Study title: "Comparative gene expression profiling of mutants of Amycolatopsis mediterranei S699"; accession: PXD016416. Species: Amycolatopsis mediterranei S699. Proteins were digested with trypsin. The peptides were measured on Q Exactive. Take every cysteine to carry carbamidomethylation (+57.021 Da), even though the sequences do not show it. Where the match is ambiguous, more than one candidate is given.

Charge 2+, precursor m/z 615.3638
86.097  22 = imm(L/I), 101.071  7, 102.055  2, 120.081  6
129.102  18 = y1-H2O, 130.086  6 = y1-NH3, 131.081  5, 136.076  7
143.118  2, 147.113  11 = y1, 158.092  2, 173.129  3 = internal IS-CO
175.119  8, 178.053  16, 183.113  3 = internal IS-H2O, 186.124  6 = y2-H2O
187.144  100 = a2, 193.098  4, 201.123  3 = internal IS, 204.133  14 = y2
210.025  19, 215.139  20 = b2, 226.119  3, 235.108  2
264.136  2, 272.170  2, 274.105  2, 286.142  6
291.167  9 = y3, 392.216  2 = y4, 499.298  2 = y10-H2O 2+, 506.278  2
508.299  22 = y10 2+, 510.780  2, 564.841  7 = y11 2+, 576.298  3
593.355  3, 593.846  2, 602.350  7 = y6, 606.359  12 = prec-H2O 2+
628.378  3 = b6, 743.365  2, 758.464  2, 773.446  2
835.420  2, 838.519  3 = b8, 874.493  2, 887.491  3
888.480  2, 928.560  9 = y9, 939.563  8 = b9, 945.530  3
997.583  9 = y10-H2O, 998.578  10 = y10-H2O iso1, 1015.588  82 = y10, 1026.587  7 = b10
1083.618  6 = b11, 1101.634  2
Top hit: TISGLRPLTSGK (firm, 99%)
Modified residues: none; Molecular formula: C53H96N16O17; Monoisotopic mass: 1228.7139 Da; Error: -0.7 ppm; Intensity explained: 76%; Bonds covered: 8 of 11; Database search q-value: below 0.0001; Measured neutral mass: 1228.713 Da